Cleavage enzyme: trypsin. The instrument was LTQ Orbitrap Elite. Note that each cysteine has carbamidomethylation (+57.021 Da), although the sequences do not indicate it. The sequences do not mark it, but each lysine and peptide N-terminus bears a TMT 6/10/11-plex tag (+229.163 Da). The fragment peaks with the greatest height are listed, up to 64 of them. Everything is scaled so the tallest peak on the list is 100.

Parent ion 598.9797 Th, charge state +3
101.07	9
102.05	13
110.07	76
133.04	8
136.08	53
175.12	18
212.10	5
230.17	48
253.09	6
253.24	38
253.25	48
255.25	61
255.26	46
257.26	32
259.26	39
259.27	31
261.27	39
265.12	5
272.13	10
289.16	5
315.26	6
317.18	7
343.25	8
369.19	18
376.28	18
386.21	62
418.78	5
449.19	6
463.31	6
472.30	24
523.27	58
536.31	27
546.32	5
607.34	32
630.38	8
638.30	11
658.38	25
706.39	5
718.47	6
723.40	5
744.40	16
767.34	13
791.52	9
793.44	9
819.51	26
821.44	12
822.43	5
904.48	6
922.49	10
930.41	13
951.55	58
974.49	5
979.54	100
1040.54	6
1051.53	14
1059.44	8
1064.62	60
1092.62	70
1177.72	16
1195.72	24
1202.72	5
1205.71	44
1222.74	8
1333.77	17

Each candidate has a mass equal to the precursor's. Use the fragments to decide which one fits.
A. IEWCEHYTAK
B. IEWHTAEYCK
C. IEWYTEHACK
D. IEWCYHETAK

C, namely IEWYTEHACK.

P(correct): 0.99
Identified fragments:
376.28  y1
536.31  y2
607.34  y3
744.40  y4
974.49  y6
343.25  b1
472.30  b2
658.38  b3
821.44  b4
922.49  b5
1051.53  b6
904.48  b5-H2O
315.26  a1
630.38  a3
793.44  a4
102.05  Imm-E
110.07  Imm-H
133.04  Imm-C(cam)
136.08  Imm-Y
230.17  tag ion
Likely interfering peptide: KMTCLLQEYEDHPNR/4 at m/z 598.81, with y1 175.12, y2 289.16, y3 386.21, y4 523.27, y5 638.30, b2 718.47, y6 767.34, b3 819.51, y7 930.41, b4 979.54, y8 1059.44, b6 1205.71, b7 1333.77